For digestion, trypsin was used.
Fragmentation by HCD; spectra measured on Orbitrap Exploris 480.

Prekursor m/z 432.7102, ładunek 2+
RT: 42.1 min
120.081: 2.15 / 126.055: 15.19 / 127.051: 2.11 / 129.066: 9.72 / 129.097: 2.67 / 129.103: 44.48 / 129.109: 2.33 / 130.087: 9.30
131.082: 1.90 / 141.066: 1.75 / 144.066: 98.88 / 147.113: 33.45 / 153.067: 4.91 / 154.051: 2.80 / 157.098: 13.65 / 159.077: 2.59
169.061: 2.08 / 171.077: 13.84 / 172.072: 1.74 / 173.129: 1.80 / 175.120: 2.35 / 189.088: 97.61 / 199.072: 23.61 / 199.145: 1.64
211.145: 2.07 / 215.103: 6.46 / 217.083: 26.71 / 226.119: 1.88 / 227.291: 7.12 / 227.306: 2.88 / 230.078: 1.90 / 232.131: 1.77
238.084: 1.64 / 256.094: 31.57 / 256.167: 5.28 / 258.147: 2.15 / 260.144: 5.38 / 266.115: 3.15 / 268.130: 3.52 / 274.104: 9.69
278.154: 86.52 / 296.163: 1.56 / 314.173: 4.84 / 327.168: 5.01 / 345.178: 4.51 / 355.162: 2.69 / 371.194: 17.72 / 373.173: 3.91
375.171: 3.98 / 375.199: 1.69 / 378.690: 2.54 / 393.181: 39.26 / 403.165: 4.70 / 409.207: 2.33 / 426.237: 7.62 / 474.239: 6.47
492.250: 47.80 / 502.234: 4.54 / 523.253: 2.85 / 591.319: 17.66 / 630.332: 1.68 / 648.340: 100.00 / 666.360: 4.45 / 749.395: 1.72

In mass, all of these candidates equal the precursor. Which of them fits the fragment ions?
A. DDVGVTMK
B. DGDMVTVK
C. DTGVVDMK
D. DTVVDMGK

Candidate C. The counts of b and y ions that match are 4 for A, 3 for B, 12 for C and 5 for D.

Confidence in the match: 0.99
Explained peaks:
147.11	y1
278.15	y2
393.18	y3
492.25	y4
591.32	y5
296.16	y5++
648.34	y6
749.40	y7
375.20	y7++
217.08	b2
274.10	b3
373.17	b4
129.10	y1-H2O
130.09	y1-NH3
260.14	y2-H2O
375.17	y3-H2O
474.24	y4-H2O
630.33	y6-H2O
199.07	b2-H2O
256.09	b3-H2O
355.16	b4-H2O
189.09	a2
345.18	a4
131.08	TG-CO internal
141.07	TG-H2O internal
157.10	GV internal
159.08	TG internal
199.15	VV internal
215.10	VD internal
256.17	GVV internal
258.15	TGV internal
314.17	VVD internal
371.19	GVVD internal